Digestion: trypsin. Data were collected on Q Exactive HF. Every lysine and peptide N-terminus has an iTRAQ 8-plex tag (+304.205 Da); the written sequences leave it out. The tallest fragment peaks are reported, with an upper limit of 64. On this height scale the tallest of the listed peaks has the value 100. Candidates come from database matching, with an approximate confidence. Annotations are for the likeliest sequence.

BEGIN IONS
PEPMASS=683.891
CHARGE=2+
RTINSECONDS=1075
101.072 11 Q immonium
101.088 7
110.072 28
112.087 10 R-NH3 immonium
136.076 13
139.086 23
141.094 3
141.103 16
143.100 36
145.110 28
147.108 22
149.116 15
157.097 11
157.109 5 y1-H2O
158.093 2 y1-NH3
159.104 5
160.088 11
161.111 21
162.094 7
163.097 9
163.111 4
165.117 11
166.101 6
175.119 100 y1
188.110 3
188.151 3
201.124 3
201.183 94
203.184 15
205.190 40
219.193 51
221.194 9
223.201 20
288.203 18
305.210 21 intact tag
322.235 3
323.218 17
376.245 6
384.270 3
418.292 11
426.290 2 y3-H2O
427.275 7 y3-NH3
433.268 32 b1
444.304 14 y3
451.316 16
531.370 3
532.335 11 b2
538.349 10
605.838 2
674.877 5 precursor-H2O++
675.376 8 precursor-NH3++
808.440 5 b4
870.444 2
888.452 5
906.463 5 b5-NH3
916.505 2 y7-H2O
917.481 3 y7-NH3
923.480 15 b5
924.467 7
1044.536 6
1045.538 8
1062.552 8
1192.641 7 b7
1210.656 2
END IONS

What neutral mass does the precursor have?
Result 1365.767 Da; calc: (m/z − 1.00728) × 2.

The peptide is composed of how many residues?
It contains 8 residues.

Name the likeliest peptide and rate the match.
QVFEDLRR
Confidence: 98%

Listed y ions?
y1 and y3.

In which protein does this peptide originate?
Pyruvate kinase (A0A3Q1FJB1), residues 394 to 401.

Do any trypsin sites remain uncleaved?
1 altogether: after R7.

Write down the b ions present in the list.
b1, b2, b4, b5 and b7.